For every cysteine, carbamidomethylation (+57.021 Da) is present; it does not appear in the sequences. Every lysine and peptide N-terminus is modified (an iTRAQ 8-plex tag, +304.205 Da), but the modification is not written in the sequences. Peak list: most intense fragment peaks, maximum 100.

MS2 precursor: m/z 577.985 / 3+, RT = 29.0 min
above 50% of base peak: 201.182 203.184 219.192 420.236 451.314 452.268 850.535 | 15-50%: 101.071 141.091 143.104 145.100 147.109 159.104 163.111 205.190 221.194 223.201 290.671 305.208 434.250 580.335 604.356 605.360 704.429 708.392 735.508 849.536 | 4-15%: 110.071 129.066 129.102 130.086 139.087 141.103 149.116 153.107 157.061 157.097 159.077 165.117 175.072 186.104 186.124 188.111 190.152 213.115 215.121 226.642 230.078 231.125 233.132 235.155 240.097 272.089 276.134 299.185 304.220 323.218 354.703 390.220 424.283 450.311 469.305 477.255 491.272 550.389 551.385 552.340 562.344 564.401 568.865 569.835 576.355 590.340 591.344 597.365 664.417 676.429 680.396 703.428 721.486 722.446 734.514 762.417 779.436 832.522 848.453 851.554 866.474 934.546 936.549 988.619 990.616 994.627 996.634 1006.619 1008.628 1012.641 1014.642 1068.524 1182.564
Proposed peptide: FQQASSDNVK
Confidence: 99%
Other possibilities: -
PTMs: only the fixed ones
Formula: C61[13C]14H122N20[15N]2O24
Matched intensity: 20%
Bond coverage: 7 of 9
Measured neutral mass: 1730.933 Da
Fragment assignments:
  451.314 y1
  550.389 y2
  664.417 y3
  477.255 y6²⁺
  580.335 b2
  708.392 b3
  779.436 b4
  866.474 b5
  1068.524 b7
  1182.564 b8
  762.417 b4-NH3
  848.453 b5-H2O
  424.283 a1
  552.340 a2
  680.396 a3
  101.071 Imm-Q

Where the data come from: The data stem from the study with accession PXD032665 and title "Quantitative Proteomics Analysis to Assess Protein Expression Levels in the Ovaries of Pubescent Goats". The sample under study is from Capra hircus. Protease: trypsin. Measurements were performed with Q Exactive HF as the instrument.